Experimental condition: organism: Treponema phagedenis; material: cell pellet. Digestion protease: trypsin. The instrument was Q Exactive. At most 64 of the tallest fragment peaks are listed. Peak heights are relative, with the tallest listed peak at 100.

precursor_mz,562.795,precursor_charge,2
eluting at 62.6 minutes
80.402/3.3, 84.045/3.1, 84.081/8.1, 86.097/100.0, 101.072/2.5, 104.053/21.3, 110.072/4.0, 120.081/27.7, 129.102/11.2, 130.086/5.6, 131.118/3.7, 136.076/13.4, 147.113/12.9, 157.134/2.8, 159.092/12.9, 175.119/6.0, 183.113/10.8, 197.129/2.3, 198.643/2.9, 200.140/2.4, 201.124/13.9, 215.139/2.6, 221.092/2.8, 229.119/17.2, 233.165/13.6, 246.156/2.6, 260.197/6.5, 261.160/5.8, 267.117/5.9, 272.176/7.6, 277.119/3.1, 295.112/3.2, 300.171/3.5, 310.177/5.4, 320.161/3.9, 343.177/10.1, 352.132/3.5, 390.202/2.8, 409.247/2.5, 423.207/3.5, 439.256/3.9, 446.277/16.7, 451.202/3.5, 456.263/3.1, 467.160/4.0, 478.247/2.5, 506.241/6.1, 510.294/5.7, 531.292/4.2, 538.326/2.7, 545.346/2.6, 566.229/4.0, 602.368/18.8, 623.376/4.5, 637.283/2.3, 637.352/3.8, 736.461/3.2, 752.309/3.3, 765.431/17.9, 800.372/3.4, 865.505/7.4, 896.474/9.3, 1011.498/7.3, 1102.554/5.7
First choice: LDMYGVWIK [50%]; alternatively LDMYGVWLK [50%]
Fragment matches for the leading candidate: y1 (147.113) | y2 (260.197) | y3 (446.277) | y4 (545.346) | y5 (602.368) | y6 (765.431) | y7 (896.474) | y8 (1011.498) | b2 (229.119) | y1-H2O (129.102) | y1-NH3 (130.086) | a2 (201.124) | internal-YG (221.092) | internal-MY-CO (267.117) | internal-WI-CO (272.176) | internal-MY (295.112) | internal-WI (300.171) | internal-YGV (320.161) | internal-GVW (343.177) | internal-MYG (352.132) | internal-MYGV (451.202) | internal-GVWI (456.263) | internal-DMYG (467.160) | internal-YGVW (506.241) | immonium K-NH3 (84.081) | immonium L/I (86.097) | immonium M (104.053) | immonium Y (136.076) | immonium W (159.092)
Likely interfering peptide: LFEIITVYK (2+, m/z 563.33): b2 (261.160) | y2 (310.177) | b3 (390.202) | y3 (409.247) | y4 (510.294) | y5 (623.376) | y6 (736.461) | y7 (865.505)